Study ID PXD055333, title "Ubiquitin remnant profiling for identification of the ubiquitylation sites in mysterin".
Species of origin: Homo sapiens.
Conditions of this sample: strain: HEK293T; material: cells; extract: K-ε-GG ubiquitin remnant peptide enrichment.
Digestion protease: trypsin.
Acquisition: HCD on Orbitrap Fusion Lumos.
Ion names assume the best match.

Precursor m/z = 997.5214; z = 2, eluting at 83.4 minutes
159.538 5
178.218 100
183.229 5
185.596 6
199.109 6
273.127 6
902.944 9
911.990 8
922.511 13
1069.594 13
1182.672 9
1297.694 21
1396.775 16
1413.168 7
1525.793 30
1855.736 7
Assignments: {"y7": 922.511, "y8": 1069.594, "y9": 1182.672, "y10": 1297.694, "y11": 1396.775, "y12": 1525.793, "y15^2": 911.990, "int PT": 199.109}
Interpretation: GNPTVEVDLFTSK(gg)GLFR
Est. probability: 0.90
Not ruled out: -
Formula: C89H140N24O28 | Theoretical neutral mass: 1993.0269 Da | Matched intensity: 44% | Cleavages seen: 7 of 16 | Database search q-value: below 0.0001 | Protein match: Alpha-enolase (ENO1, P06733) | Protein positions: 16-32 | Species: Homo sapiens | Observed mass: 1993.028 Da | Stretches of unproven order: G1-N2, P3-V5, T11-R17